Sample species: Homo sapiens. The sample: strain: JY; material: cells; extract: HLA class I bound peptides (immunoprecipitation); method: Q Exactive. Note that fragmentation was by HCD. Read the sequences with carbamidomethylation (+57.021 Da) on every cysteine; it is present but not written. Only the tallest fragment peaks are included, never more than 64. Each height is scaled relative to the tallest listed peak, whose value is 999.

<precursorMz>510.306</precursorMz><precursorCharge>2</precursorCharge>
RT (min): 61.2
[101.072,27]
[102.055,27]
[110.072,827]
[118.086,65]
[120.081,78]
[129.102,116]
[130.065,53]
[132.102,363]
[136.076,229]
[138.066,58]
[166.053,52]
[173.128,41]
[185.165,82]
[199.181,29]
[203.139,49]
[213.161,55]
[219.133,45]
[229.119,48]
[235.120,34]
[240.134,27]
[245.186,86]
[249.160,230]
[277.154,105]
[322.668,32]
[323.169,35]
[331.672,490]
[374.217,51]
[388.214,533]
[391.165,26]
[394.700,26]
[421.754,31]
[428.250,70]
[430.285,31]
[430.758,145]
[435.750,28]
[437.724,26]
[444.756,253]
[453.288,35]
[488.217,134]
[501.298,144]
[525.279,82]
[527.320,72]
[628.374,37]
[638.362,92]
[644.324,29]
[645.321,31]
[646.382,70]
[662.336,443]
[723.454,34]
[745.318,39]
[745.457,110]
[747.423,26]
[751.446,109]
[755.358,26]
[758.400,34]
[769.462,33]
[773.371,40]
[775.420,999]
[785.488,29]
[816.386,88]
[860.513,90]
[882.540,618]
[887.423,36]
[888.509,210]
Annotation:
- y1 +L, 132.102
- y2 +I, 245.186
- y7, 785.488
- y8 +P, 882.540
- b2 +HP, 235.120
- b6, 662.336
- b6²⁺, 331.672
- b7 +L, 775.420
- b7²⁺, 388.214
- b8 +I, 888.509
- b8²⁺, 444.756
- b6-H2O, 644.324
- b6-H2O²⁺, 322.668
- b7-NH3, 758.400
- b8-H2O²⁺, 435.750
- a7, 747.423
- a8, 860.513
- parent-H2O²⁺, 501.298
- int(DL), 229.119
- int(PRVGD), 525.279
- int(PRVGDL), 638.362
- imm. H, 110.072
First choice: HPRVGDLIL
Confidence: good
Modifications: none | Formula: C46H78N14O12 | Intensity explained: 67% | Measured neutral mass: 1018.597 Da